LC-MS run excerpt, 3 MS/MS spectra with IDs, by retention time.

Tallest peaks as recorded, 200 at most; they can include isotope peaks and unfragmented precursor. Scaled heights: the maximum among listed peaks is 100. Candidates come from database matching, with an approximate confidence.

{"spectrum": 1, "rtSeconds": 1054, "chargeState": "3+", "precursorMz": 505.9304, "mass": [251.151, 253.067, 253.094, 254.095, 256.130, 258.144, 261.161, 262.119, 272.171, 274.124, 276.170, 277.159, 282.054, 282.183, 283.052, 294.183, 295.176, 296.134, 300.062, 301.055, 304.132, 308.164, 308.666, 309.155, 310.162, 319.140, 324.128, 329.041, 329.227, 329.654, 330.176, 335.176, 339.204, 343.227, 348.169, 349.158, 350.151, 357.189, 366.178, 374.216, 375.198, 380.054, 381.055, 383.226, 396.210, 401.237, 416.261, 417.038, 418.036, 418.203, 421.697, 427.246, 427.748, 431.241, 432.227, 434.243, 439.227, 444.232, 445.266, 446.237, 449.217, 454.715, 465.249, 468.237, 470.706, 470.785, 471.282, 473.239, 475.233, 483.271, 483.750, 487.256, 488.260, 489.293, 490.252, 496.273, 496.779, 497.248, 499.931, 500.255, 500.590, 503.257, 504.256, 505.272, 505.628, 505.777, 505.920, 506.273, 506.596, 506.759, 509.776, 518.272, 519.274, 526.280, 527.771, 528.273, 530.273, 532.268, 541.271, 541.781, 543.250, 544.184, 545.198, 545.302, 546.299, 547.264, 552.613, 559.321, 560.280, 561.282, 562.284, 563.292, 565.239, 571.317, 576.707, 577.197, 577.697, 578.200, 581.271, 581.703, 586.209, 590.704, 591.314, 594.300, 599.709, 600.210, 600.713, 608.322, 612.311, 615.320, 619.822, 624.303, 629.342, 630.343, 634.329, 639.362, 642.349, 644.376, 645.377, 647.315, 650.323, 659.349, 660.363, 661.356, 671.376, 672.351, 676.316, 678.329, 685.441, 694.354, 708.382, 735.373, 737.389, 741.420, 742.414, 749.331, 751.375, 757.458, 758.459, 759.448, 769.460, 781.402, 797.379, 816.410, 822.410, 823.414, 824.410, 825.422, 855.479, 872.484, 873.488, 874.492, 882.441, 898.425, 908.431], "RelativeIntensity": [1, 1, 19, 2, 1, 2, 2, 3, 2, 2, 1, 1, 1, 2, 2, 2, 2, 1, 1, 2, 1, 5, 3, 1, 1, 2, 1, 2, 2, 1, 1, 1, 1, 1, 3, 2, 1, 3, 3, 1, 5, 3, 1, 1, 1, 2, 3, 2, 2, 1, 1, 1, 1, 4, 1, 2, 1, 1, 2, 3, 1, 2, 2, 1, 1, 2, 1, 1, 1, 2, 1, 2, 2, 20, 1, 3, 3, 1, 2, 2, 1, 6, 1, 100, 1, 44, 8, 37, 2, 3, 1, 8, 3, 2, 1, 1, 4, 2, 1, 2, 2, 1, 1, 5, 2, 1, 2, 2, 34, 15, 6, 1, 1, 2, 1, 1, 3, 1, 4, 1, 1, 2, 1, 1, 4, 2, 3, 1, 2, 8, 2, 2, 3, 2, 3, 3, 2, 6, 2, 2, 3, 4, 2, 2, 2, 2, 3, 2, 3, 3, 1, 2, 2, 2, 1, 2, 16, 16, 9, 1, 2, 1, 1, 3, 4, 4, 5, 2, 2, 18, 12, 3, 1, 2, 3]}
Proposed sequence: MRIEVAGSTHVGMK
Posterior probability: 0.90
Competing matches: nothing close
Fragment assignments: 335.176 y3+, 383.226 b3-H2O+, 401.237 b3+, 434.243 y4+, 444.232 y9++, 473.239 b9++, 499.931 precursor-H2O+++, 500.255 precursor-NH3+++, 500.590 precursor-NH3+++ isotope, 530.273 b4+, 541.781 b10++, 591.314 b11++, 612.311 b5-NH3+, 619.822 b12++, 629.342 b5+, 630.343 b5+ isotope, 672.351 y6+, 816.410 y8+
Likely interfering peptide: HDLVEQLR/2 at m/z 505.28, with 253.094 b2+, 366.178 b3+, 416.261 y3+, 465.249 b4+, 644.376 y5+, 757.458 y6+, 872.484 y7+

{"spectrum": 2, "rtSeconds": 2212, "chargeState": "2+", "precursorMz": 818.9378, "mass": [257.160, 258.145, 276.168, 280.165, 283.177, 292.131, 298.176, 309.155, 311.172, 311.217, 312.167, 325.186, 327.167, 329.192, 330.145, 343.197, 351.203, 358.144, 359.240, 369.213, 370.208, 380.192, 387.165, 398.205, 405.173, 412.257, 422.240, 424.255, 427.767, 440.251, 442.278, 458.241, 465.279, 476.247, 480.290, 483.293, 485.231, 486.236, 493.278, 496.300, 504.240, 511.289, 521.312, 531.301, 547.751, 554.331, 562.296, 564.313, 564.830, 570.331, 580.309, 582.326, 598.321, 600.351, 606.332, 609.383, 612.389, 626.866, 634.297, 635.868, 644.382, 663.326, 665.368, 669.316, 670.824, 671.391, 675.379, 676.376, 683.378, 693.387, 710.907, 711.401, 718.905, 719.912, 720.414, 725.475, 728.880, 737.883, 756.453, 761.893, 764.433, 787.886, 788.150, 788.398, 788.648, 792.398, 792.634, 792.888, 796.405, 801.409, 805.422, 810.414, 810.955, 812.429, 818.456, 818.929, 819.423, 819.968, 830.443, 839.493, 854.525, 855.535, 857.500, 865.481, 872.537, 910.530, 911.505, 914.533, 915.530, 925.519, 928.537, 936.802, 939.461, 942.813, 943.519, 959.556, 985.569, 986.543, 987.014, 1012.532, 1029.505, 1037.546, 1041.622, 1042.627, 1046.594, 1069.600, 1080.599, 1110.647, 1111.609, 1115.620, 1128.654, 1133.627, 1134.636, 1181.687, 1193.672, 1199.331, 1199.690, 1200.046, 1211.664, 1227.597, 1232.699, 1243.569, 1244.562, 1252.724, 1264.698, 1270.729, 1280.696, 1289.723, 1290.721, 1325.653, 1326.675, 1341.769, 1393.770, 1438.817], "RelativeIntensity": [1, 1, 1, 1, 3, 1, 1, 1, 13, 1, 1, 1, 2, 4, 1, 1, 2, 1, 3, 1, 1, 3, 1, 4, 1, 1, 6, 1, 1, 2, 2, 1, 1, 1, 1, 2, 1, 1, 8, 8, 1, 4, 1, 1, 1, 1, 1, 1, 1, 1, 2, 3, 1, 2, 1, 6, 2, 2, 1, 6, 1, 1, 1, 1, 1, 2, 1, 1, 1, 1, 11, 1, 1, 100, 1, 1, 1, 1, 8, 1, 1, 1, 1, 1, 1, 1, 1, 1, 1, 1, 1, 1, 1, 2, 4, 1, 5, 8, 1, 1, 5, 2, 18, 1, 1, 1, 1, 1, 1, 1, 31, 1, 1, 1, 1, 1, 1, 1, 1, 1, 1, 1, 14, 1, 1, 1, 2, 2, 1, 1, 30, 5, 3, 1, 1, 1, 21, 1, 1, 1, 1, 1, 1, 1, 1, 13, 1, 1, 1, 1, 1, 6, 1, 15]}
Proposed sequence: EAFGVSSSFLGLLPGR
Posterior probability: 0.90
Competing matches: nothing close
Fragment assignments: 312.167 y3-NH3+, 329.192 y3+, 330.145 b3-H2O+, 387.165 b4-H2O+, 405.173 b4+, 442.278 y4+, 476.247 a5+, 480.290 y9++, 486.236 b5-H2O+, 504.240 b5+, 612.389 y6+, 718.905 y14++, 725.475 y7+, 810.414 precursor-NH3++, 872.537 y8+, 959.556 y9+, 1046.594 y10+, 1115.620 y11-H2O+, 1133.627 y11+, 1134.636 y11+ isotope, 1232.699 y12+, 1289.723 y13+, 1290.721 y13+ isotope

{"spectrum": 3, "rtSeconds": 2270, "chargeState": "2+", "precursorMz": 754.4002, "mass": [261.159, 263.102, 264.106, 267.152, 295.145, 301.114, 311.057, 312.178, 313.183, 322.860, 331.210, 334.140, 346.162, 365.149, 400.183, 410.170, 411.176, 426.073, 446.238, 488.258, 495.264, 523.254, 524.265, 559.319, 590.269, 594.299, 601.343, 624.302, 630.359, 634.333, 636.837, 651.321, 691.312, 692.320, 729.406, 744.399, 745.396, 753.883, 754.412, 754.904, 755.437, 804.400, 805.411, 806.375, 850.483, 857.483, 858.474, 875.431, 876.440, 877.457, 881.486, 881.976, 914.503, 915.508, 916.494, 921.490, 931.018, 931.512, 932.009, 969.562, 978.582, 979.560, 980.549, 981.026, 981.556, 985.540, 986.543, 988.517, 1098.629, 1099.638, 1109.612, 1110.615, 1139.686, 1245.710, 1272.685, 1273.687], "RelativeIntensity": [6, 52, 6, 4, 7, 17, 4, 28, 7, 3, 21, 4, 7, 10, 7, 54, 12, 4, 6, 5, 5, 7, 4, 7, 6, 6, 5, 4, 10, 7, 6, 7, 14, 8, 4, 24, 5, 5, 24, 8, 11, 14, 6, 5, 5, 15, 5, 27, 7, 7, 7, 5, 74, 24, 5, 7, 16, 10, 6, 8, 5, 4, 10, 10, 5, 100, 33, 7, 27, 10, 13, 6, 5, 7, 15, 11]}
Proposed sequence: DFFIAGLNALDGVR
Posterior probability: 0.99
Competing matches: nothing close
Fragment assignments: 261.159 internal-FI, 263.102 b2+, 264.106 b2+ isotope, 295.145 internal-FF, 331.210 y3+, 410.170 b3+, 411.176 b3+ isotope, 446.238 y4+, 523.254 b4+, 559.319 y5+, 594.299 b5+, 630.359 y6+, 651.321 b6+, 744.399 y7+, 745.396 y7+ isotope, 857.483 y8+, 914.503 y9+, 915.508 y9+ isotope, 985.540 y10+, 986.543 y10+ isotope, 1098.629 y11+, 1099.638 y11+ isotope
Likely interfering peptide: DGQVVIRPIMYIALTYDHR/3 at m/z 754.07, with 301.114 b3+, 312.178 y2+, 400.183 b4+, 590.269 y4+, 691.312 y5+, 804.400 y6+, 875.431 y7+, 988.517 y8+, 1109.612 b10+

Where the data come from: The material is from Myxococcus xanthus. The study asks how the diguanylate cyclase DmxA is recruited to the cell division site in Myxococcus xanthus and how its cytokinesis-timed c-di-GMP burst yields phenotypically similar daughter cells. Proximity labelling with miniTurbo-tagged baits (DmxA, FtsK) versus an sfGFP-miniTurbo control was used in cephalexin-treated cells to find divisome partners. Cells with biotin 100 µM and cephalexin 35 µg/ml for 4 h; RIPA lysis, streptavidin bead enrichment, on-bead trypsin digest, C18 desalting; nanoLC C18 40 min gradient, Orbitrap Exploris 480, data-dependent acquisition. Proteins were proteolysed with trypsin. Tandem mass spectra were obtained on Orbitrap Exploris 480 by means of HCD fragmentation.